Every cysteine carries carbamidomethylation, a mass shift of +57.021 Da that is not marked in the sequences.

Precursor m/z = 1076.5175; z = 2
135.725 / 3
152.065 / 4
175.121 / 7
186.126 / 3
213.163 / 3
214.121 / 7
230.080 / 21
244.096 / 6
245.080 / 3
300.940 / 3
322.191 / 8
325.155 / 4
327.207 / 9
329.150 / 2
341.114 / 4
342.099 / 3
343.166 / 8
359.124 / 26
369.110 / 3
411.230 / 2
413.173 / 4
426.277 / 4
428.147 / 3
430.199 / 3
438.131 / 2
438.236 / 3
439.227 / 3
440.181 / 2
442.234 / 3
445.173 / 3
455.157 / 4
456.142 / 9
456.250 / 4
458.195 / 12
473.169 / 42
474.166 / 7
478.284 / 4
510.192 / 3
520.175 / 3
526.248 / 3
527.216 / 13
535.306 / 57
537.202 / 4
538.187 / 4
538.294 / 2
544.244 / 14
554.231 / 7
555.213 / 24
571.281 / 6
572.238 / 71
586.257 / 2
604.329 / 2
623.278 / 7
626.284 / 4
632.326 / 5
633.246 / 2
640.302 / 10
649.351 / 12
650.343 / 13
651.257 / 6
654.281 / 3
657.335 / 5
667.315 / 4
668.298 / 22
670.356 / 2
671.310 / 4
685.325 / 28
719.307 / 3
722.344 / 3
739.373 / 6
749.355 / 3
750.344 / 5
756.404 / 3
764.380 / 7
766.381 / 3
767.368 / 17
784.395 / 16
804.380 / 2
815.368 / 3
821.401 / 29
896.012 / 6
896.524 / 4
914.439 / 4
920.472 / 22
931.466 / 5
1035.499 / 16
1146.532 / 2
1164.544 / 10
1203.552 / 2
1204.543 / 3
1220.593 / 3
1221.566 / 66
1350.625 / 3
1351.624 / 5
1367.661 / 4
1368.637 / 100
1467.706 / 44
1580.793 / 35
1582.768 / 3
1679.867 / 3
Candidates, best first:
- NDENVLVFGEDVGNN(deam)GGVFR (low, 50%)
- NDENVLVFGEDVGN(deam)NGGVFR (low, 45%)
Too few site-determining ions to place the modification firmly.
Protein: Alpha-ketoacid dehydrogenase subunit beta (pdhB, A0A1D2LSI4) | Species: Brochothrix thermosphacta | Measured neutral mass: 2151.020 Da
Annotated peaks (first sequence):
175.12,y(1)
322.19,y(2)
478.28,y(4)
535.31,y(5)
764.38,y(7)
821.40,y(8)
920.47,y(9)
1035.50,y(10)
1164.54,y(11)
1221.57,y(12)
1368.64,y(13)
1467.71,y(14)
1580.79,y(15)
1679.87,y(16)
230.08,b(2)
359.12,b(3)
473.17,b(4)
572.24,b(5)
685.33,b(6)
784.40,b(7)
931.47,b(8)
804.38,y(8)-NH3
1146.53,y(11)-H2O
1203.55,y(12)-H2O
1204.54,y(12)-NH3
1350.63,y(13)-H2O
341.11,b(3)-H2O
342.10,b(3)-NH3
455.16,b(4)-H2O
456.14,b(4)-NH3
554.23,b(5)-H2O
555.21,b(5)-NH3
667.32,b(6)-H2O
668.30,b(6)-NH3
766.38,b(7)-H2O
767.37,b(7)-NH3
914.44,b(8)-NH3
445.17,a(4)
544.24,a(5)
756.40,a(7)
186.13,internal NV-CO
213.16,internal VL
214.12,internal NV
244.10,internal EN
245.08,internal DE
325.16,internal ENV-H2O
327.21,internal NVL
329.15,internal N(deam)GGV
343.17,internal ENV
426.28,internal NVLV
456.25,internal ENVL
458.20,internal DENV
1351.62,y(13)-H2O isotope

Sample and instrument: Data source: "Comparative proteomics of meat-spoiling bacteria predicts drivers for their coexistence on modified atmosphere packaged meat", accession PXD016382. Sample details: material: bacterial cells; medium: meat simulation medium; time: exponential growth phase. Digested with trypsin. These are HCD spectra acquired on Q Exactive HF-X.